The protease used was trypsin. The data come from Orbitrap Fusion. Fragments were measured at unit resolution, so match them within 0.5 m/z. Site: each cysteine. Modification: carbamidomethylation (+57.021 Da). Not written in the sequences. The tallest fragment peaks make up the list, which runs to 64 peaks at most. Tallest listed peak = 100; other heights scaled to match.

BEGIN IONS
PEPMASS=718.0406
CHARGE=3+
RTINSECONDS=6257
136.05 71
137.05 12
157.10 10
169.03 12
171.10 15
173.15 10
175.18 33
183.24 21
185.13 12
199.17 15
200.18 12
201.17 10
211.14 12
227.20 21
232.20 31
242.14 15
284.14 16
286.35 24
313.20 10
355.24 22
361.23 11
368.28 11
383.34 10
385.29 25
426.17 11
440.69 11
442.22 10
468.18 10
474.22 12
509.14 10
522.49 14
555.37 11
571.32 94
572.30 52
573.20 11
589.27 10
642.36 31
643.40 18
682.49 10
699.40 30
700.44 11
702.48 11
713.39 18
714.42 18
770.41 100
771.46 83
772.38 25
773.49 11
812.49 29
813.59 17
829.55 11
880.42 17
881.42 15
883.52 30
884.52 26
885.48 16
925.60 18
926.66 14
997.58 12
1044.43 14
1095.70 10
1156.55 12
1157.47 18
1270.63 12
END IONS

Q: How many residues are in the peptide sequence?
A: Residues: 20.

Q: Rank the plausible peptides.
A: FGYSPEQAYLLLGAAPIEGR - 99%

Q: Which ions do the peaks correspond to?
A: 136.05: imm. Y; 157.10: y1-H2O; 175.18: y1; 232.20: y2; 286.35: y5^2; 361.23: y3; 368.28: b3; 442.22: y9^2; 474.22: y4; 555.37: y11^2; 571.32: y5; 642.36: y6; 713.39: y7; 770.41: y8; 880.42: b8; 883.52: y9; 1156.55: b10

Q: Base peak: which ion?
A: Peak at m/z 770.41, assigned y8: the last 8 residues (GAAPIEGR), charge 1+.

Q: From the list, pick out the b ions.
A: b3, b8 and b10.

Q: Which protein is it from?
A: Formamidase (MSMEI_4264, I7FH52), residues 352 to 371.

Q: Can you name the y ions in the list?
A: y1, y2, y3, y4, y5, y6, y7, y8, y9 and y11.